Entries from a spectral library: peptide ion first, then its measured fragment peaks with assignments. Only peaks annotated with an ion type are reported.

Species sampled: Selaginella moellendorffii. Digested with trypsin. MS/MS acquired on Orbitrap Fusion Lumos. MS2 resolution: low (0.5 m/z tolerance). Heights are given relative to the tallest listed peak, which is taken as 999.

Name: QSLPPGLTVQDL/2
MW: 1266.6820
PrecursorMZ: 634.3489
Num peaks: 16
329.3 222 b3
375.3 94 y3
474.4 98 y4
575.5 836 y5
576.5 160 y5 iso1
625.6 346 precursor-H2O 2+
688.3 391 y6
693.6 999 b7
694.6 277 b7 iso1
745.7 115 y7
794.6 143 b8
795.7 70 b8 iso1
842.6 197 y8
893.6 150 b9
939.8 847 y9
940.7 405 y9 iso1
Chance of being right: 0.99

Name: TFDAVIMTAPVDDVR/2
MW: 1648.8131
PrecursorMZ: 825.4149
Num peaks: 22
516.4 174 b5-H2O
534.5 150 b5
629.5 180 b6-H2O
647.6 199 b6
700.6 999 y6
760.6 149 b7-H2O
771.6 834 y7
772.7 243 y7 iso1
816.5 685 precursor-H2O 2+
861.7 300 b8-H2O
872.7 564 y8
873.7 189 y8 iso1
879.7 290 b8
932.7 537 b9-H2O
933.7 173 b9-H2O iso1
950.7 341 b9
951.7 139 b9 iso1
1003.7 717 y9
1004.8 231 y9 iso1
1098.8 139 y10-H2O
1116.8 590 y10
1117.9 205 y10 iso1
Chance of being right: 0.99

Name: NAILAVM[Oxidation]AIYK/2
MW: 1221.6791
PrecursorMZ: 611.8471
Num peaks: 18
299.2 490 b3
310.3 215 y2
412.4 153 b4
483.5 174 b5
494.5 149 y4
519.7 274 y9 2+
582.4 150 b6
602.7 874 precursor-H2O 2+
641.6 189 y5
729.6 152 b7
740.5 341 y6
741.6 176 y6 iso1
811.6 622 y7
913.7 419 b9
914.8 268 b9 iso1
924.8 999 y8
1037.9 243 y9
1038.8 201 y9 iso1
Chance of being right: 0.99